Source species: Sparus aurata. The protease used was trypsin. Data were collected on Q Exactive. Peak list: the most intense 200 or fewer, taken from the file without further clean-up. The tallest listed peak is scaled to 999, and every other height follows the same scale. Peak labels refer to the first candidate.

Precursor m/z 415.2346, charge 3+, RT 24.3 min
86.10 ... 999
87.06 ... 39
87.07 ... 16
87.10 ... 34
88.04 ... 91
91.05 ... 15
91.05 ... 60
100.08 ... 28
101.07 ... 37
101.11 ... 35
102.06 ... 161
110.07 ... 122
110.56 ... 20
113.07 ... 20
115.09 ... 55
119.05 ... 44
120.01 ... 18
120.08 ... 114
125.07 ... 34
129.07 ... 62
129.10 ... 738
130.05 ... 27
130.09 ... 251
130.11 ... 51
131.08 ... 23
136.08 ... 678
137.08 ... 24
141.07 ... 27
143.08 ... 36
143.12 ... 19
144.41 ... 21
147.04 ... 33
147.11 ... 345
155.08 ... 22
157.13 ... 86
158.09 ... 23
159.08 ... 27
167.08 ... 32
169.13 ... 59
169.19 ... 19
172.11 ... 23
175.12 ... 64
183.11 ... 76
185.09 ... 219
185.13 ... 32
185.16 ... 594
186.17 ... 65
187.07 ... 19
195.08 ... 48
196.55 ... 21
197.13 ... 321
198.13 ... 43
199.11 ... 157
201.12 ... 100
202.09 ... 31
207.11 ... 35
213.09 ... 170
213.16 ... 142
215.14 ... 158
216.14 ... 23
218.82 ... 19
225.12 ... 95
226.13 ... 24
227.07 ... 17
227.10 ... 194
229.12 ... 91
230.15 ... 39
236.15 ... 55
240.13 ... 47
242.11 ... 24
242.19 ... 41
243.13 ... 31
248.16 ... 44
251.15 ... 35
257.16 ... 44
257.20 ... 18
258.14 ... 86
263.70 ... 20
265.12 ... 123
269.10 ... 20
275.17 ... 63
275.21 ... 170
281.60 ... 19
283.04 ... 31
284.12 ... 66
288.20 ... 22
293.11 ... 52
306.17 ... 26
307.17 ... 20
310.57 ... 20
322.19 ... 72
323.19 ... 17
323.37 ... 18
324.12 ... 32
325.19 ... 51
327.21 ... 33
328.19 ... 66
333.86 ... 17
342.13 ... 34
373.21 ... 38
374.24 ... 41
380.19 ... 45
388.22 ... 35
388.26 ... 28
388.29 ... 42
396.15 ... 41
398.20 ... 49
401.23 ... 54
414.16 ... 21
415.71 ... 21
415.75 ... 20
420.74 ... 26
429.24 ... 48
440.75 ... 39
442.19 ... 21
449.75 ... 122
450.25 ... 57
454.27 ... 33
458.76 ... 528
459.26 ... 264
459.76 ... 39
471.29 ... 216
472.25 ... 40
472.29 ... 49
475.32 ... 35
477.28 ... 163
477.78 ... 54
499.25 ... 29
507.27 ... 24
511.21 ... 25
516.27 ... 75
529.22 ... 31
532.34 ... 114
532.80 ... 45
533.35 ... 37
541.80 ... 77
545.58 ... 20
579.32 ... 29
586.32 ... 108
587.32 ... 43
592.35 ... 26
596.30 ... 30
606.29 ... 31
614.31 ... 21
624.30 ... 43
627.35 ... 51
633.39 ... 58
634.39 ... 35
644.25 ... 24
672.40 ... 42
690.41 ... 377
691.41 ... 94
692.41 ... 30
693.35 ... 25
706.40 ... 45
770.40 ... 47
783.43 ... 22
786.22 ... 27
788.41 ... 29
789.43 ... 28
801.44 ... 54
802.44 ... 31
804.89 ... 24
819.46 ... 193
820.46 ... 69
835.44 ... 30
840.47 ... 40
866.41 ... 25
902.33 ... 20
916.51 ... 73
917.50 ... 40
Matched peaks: 147.11 y1, 275.21 y2, 388.29 y3, 475.32 y4, 532.34 y5, 633.39 y6, 690.41 y7, 819.46 y8, 916.51 y9, 458.76 y9^2+, 306.17 y9^3+, 516.27 y10^2+, 213.16 b2, 328.19 b3, 129.10 y1-H2O, 130.09 y1-NH3, 257.20 y2-H2O, 672.40 y7-H2O, 801.44 y8-H2O, 401.23 y8-H2O^2+, 449.75 y9-H2O^2+, 507.27 y10-H2O^2+, 185.16 a2, 240.13 int GSI-H2O, 258.14 int GSI, 284.12 int PEG, 324.12 int DPE-H2O, 342.13 int DPE, 442.19 int PEGTG, 529.22 int PEGTGS, 86.10 imm(L/I), 88.04 imm(D), 101.11 imm(K), 102.06 imm(E), 87.10 imm(L/I) M+1, 130.11 y1-H2O M+1, 186.17 a2 M+1, 450.25 y9-H2O^2+ M+1, 459.26 y9^2+ M+1, 459.76 y9^2+ M+2, 533.35 y5 M+1, 634.39 y6 M+1, 691.41 y7 M+1, 692.41 y7 M+2, 802.44 y8-H2O M+1, 820.46 y8 M+1, 917.50 y9 M+1
Proposed peptide: VLDPEGTGSIKK
Confidence in the match: 0.99
Elemental formula: C54H94N14O19; Theoretical neutral mass: 1242.6820 Da; Share of listed intensity explained: 50%; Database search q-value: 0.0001; Precursor neutral mass: 1242.682 Da; Residues whose order the peaks leave open: V1-L2